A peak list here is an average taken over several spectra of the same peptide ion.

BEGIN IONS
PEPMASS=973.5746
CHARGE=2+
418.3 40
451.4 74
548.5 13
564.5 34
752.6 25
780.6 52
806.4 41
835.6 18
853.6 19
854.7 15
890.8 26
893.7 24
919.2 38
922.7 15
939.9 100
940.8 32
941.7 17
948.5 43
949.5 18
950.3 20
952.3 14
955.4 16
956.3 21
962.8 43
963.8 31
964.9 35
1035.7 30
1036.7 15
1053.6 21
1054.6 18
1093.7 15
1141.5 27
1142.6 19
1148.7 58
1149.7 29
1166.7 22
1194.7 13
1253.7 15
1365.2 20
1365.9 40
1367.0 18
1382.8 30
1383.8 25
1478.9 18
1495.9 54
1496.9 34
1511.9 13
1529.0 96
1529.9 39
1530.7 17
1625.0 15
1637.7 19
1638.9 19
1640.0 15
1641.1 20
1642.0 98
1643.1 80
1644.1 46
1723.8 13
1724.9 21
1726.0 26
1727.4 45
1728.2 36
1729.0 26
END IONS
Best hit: [iTRAQ8plex]-IYGNTLSISEIK[iTRAQ8plex]
Reliability: very high, 99%
Chemical formula: C74[13C]14H148N20[15N]2O26
Theoretical neutral mass: 1945.1346 Da
Bonds covered: 9 of 11
Source protein: Phosphoglucomutase, chloroplastic (PGMP, Q9SCY0)
Taxon: Arabidopsis thaliana
Order taken from the database: G3-N4, L6-S7
Fragment ions: b1 418.3 | y1 451.4 | y2 564.5 | b4 752.6 | y4 780.6 | b5-H2O 835.6 | b5 853.6 | y5 893.7 | p-H2O++ 964.9 | b7-H2O 1035.7 | b7 1053.6 | y7 1093.7 | b8-H2O 1148.7 | b8 1166.7 | y8 1194.7 | b9 1253.7 | y10 1365.9 | y10 M+1 1367.0 | b10 1382.8 | b10 M+1 1383.8 | b11-NH3 1478.9 | b11 1495.9 | b11 M+1 1496.9 | y11-NH3 1511.9 | y11 1529.0 | y11 M+1 1529.9

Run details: This sample is of Arabidopsis thaliana origin. The fragmentation method was CID. Fragments were measured at unit resolution, so match them within 0.5 m/z.